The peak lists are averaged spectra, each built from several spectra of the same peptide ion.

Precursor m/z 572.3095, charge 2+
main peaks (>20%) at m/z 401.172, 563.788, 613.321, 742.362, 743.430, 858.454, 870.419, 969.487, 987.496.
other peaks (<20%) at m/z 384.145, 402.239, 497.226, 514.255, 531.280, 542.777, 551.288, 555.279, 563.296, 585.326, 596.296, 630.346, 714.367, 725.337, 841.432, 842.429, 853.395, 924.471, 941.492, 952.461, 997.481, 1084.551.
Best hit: REDLVEQVR, 99%
Molecular formula: C47H82N16O17; Monoisotopic mass: 1142.6044 Da; Backbone bonds with an ion: 8 of 8; Source protein: DIBOA-glucoside dioxygenase BX6 (BX6, Q84TC2); Species: Zea mays; Residues the ladder does not order: none
Fragment assignments: 384.145 -> b3-NH3 | 401.172 -> b3 | 402.239 -> y3 | 497.226 -> b4-NH3 | 514.255 -> b4 | 531.280 -> y4 | 563.296 -> p-H2O++ | 563.788 -> p-NH3++ | 585.326 -> a5 | 596.296 -> b5-NH3 | 613.321 -> b5 | 630.346 -> y5 | 714.367 -> a6 | 725.337 -> b6-NH3 | 742.362 -> b6 | 743.430 -> y6 | 841.432 -> y7-NH3 | 842.429 -> a7 | 853.395 -> b7-NH3 | 858.454 -> y7 | 870.419 -> b7 | 941.492 -> a8 | 952.461 -> b8-NH3 | 969.487 -> b8 | 987.496 -> y8

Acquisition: The sample was taken from Zea mays. Note that fragmentation was by CID.